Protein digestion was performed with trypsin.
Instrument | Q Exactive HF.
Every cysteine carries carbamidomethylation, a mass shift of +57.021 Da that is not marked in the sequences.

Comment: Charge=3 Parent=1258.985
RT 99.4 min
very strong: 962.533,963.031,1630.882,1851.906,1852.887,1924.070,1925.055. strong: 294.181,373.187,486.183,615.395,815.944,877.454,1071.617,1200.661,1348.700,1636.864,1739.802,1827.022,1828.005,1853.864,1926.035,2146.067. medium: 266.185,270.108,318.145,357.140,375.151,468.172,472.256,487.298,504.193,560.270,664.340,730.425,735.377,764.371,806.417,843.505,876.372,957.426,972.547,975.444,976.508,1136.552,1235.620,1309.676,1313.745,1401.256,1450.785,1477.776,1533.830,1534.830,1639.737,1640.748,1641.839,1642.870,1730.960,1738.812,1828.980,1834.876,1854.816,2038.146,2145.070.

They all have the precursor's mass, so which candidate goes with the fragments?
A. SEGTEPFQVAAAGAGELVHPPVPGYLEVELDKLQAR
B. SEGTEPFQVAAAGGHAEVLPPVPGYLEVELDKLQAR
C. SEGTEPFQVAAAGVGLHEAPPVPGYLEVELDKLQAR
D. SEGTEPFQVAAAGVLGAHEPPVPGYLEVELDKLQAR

SEGTEPFQVAAAGGHAEVLPPVPGYLEVELDKLQAR, candidate B. The number of matched b and y ions is 20 for A, 22 for B, 20 for C and 20 for D.

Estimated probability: 99%
What each peak is: 487.298 [y4]; 615.395 [y5]; 730.425 [y6]; 843.505 [y7]; 972.547 [y8]; 1071.617 [y9]; 1200.661 [y10]; 1313.745 [y11]; 1533.830 [y13]; 1630.882 [y14]; 815.944 [y14++]; 1827.022 [y16]; 1924.070 [y17]; 962.533 [y17++]; 375.151 [b4]; 504.193 [b5]; 876.372 [b8]; 975.444 [b9]; 1639.737 [b17]; 1738.812 [b18]; 1851.906 [b19]; 2145.070 [b22]; 357.140 [b4-H2O]; 486.183 [b5-H2O]; 957.426 [b9-H2O]; 1834.876 [b19-NH3]; 294.181 [int. PPV]; 318.145 [int. PGY]; 373.187 [int. PFQ]; 472.256 [int. PFQV]; 560.270 [int. PGYLE]; 963.031 [y17++ M+1]; 1534.830 [y13 M+1]; 1640.748 [b17 M+1]; 1739.802 [b18 M+1]; 2146.067 [b22 M+1]